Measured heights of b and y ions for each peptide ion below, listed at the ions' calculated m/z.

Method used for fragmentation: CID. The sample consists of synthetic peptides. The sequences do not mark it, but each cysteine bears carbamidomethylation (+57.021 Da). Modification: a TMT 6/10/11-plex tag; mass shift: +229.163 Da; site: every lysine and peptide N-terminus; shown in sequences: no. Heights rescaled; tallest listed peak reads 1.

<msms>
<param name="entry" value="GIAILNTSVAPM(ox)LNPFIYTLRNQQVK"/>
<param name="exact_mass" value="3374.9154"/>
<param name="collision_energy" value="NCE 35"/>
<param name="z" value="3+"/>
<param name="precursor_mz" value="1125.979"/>
<moz>376.276 400.276 471.313 584.397 697.481 811.524 868.506 912.572 982.070 999.604 1098.672 1139.633 1169.709 1189.167 1232.683 1340.228 1378.800 1396.770 1453.312 1488.831 1500.831 1736.006</moz>
<i>0.09 0.09 0.18 0.27 0.27 0.18 0.18 0.18 0.09 0.18 1.00 0.27 0.55 0.09 0.18 0.45 0.18 0.45 0.18 0.27 0.18 0.18</i>
<ann>"y1" "b2" "b3" "b4" "b5" "b6" "y12++" "b7" "y14++" "b8" "b9" "y17++" "b10" "y18++" "y19++" "y21++" "y9" "y22++" "y23++" "y24++" "b25++" "y12"</ann>
</msms>

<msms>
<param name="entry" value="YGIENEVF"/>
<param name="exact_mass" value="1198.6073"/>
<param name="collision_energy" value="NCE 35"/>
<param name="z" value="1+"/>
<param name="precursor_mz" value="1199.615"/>
<moz>393.234 450.255 563.339 692.382 806.425 807.388 935.467 1034.536</moz>
<i>0.05 0.08 0.12 0.25 0.19 0.06 1.00 0.95</i>
<ann>"b1" "b2" "b3" "b4" "b5" "y7" "b6" "b7"</ann>
</msms>

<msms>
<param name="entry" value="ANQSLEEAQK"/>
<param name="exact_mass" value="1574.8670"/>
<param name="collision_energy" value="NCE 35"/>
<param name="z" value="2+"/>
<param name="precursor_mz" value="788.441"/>
<moz>301.207 376.276 415.250 473.774 504.334 517.290 543.309 575.371 581.319 630.341 704.414 743.425 833.457 872.468 946.541 1001.510 1033.573 1072.547 1161.631 1200.606 1275.674</moz>
<i>0.11 0.61 0.24 0.08 0.18 0.11 0.24 0.89 0.05 0.32 0.74 0.53 0.39 1.00 0.32 0.79 0.42 0.32 0.11 0.45 0.26</i>
<ann>"b1" "y1" "b2" "y6++" "y2" "y7++" "b3" "y3" "y8++" "b4" "y4" "b5" "y5" "b6" "y6" "b7" "y7" "b8" "y8" "b9" "y9"</ann>
</msms>

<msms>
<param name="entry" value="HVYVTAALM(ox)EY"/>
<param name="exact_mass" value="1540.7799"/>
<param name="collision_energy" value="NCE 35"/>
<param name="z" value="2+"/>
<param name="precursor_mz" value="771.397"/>
<moz>367.229 415.242 450.761 458.159 466.298 486.279 542.821 571.243 616.339 629.361 642.280 680.860 713.317 728.429 814.365 829.477 900.514 913.434 971.551 1076.497 1084.635 1175.565 1231.671</moz>
<i>0.03 0.01 0.06 0.09 0.03 0.23 0.23 0.08 0.32 0.05 0.05 1.00 0.05 0.14 0.06 0.08 0.15 0.02 0.23 0.02 0.29 0.02 0.07</i>
<ann>"b1" "b5++" "b6++" "y3" "b2" "b7++" "b8++" "y4" "b9++" "b3" "y5" "b10++" "y6" "b4" "y7" "b5" "b6" "y8" "b7" "y9" "b8" "y10" "b9"</ann>
</msms>

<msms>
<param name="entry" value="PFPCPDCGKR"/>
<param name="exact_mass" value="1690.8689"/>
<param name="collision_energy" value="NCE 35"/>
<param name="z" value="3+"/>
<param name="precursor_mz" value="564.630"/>
<moz>175.119 327.223 375.218 432.732 474.291 481.258 532.377 609.800 683.334 731.375 749.429 759.386 943.455 961.509 1218.592</moz>
<i>0.02 0.01 1.00 0.01 0.15 0.03 0.04 0.26 0.06 0.20 0.03 0.12 0.42 0.02 0.02</i>
<ann>"y1" "b1" "y4++" "y5++" "b2" "y6++" "y2" "y8++" "y9++" "b4" "y4" "b9++" "b6" "y6" "y8"</ann>
</msms>

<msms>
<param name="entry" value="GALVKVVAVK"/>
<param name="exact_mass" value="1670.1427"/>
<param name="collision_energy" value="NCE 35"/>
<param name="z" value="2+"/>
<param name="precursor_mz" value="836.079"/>
<moz>287.192 358.229 376.276 464.323 471.313 475.344 513.857 546.381 551.392 563.392 570.381 598.910 600.926 645.450 648.444 657.468 692.986 744.518 927.639 1026.708 1101.776 1125.776 1196.813 1200.844 1295.881 1313.928 1384.966</moz>
<i>0.06 0.25 1.00 0.10 0.40 0.50 0.21 0.79 0.20 0.30 0.39 0.62 0.13 0.65 0.56 0.33 0.14 0.45 0.68 0.62 0.50 0.80 0.76 0.23 0.96 0.27 0.05</i>
<ann>"b1" "b2" "y1" "b5++" "b3" "y2" "b6++" "y3" "y6++" "b7++" "b4" "b8++" "y7++" "y4" "b9++" "y8++" "y9++" "y5" "b5" "b6" "y6" "b7" "b8" "y7" "b9" "y8" "y9"</ann>
</msms>

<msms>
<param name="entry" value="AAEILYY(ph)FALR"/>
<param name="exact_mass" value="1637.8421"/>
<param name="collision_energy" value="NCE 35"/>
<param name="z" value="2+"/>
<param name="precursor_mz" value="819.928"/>
<moz>288.203 301.207 359.240 372.244 501.287 506.309 614.371 669.828 727.455 749.338 890.518 912.402 1025.486 1133.548 1138.570 1267.612 1280.617 1338.649 1351.654 1464.738</moz>
<i>0.07 0.25 0.06 0.30 1.00 0.12 0.83 0.03 0.84 0.27 0.51 0.55 0.99 0.34 0.66 0.15 0.18 0.44 0.39 0.30</i>
<ann>"y2" "b1" "y3" "b2" "b3" "y4" "b4" "y10++" "b5" "y5" "b6" "y6" "y7" "b7" "y8" "y9" "b8" "y10" "b9" "b10"</ann>
</msms>